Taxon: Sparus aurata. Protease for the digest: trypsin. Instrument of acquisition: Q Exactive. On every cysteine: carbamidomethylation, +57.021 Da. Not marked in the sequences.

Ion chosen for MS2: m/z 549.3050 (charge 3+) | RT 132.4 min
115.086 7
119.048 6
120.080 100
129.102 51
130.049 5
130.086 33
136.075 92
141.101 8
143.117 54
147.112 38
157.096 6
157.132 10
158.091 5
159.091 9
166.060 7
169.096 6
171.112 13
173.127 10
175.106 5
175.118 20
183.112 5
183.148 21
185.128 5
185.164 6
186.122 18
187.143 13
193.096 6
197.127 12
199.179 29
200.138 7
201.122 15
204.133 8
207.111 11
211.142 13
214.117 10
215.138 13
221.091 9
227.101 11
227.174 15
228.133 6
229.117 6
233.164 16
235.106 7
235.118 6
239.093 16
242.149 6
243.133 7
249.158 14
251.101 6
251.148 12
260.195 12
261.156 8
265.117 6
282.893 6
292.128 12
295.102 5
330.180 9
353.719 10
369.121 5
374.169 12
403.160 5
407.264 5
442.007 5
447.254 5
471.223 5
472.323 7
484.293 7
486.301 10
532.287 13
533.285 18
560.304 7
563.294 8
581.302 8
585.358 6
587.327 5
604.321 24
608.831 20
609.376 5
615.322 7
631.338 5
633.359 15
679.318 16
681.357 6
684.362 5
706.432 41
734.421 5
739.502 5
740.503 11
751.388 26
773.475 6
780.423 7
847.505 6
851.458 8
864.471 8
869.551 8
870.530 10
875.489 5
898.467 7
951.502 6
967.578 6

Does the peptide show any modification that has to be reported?
Yes, the peptide has oxidation on M5.

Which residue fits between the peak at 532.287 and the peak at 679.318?
The spacing of 147.031 matches methionine (M) with oxidation, whose residue mass is 147.035.

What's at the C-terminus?
Residue: lysine (K).

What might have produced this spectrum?
LRDFM[+15.9949]PPGLTEIIK, almost certain

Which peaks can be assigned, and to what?
120.080 = F immonium | 129.102 = y1-H2O | 147.112 = y1 | 130.086 = y1-NH3 | 679.318 = b5 | 187.143 = y3²⁺ | 532.287 = b4 | 260.195 = y2 | 870.530 = y8 | 484.293 = y9²⁺ | 615.322 = b5-CH4SO | 773.475 = y7 | 585.358 = y5-H2O | 967.578 = y9 | 631.338 = y11²⁺

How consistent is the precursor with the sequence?
Since the calculated m/z is 549.3042, the error works out to +1.4 ppm.

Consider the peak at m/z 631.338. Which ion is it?
That peak, m/z 631.338, is y11²⁺: the last 11 residues (FMPPGLTEIIK), charge 2+.

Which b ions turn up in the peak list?
b4 and b5.